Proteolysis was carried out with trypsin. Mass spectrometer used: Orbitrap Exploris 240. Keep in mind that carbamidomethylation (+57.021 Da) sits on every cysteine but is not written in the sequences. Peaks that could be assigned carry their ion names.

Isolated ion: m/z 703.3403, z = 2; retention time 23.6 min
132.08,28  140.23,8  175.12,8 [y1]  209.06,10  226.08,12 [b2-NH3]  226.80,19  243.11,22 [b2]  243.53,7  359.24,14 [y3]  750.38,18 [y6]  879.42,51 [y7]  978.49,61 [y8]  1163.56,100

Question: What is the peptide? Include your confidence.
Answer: NQGQVEEFDAIR - 99%

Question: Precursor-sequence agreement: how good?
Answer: Theory gives m/z 703.3390; the error is then +1.9 ppm.